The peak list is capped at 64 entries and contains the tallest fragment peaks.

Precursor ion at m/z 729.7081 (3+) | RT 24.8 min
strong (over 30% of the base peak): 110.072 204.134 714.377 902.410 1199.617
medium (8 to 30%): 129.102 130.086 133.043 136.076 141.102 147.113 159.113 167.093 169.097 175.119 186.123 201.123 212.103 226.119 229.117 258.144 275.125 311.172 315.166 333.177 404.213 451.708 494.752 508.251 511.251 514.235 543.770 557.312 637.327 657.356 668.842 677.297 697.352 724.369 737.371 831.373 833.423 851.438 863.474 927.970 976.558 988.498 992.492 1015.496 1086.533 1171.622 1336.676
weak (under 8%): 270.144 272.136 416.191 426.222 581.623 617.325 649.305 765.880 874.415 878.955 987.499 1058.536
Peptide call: RDQNYPGAIAIHHPNVAE[Carbamidomethyl]K
Confidence: likely, 65%
Lower-ranked matches: RDQNYPGAIAIHHPNVAEK[Carbamidomethyl] (long shot, 10%)
Precursor neutral mass: 2186.102 Da
Annotated peaks, assuming the first:
| m/z | ion |
|---|---|
| 110.072 | immonium H |
| 129.102 | y1-H2O |
| 130.086 | y1-NH3 |
| 136.076 | immonium Y |
| 147.113 | y1 |
| 167.093 | y2 2+ |
| 212.103 | int PN |
| 226.119 | int PGA |
| 272.136 | b2 |
| 275.125 | int HH |
| 311.172 | int PNV |
| 315.166 | y2-H2O |
| 333.177 | y2 |
| 404.213 | y3 |
| 416.191 | b7 2+ |
| 426.222 | y7 2+ |
| 451.708 | b8 2+ |
| 494.752 | y8 2+ |
| 508.251 | b9 2+ |
| 514.235 | b4 |
| 543.770 | b10 2+ |
| 617.325 | y5 |
| 649.305 | a5 |
| 668.842 | b12 2+ |
| 677.297 | b5 |
| 697.352 | y6-NH3 |
| 714.377 | y6 |
| 737.371 | b13 2+ |
| 831.373 | b7 |
| 833.423 | y7-H2O |
| 851.438 | y7 |
| 874.415 | a8 |
| 902.410 | b8 |
| 927.970 | b17 2+ |
| 987.499 | a9 |
| 988.498 | y8 |
| 1015.496 | b9 |
| 1058.536 | a10 |
| 1086.533 | b10 |
| 1171.622 | a11 |
| 1199.617 | b11 |
| 1336.676 | b12 |

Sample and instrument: Species listed for the study: Homo sapiens and Mus musculus. Protease used: trypsin. Precursors were fragmented using HCD.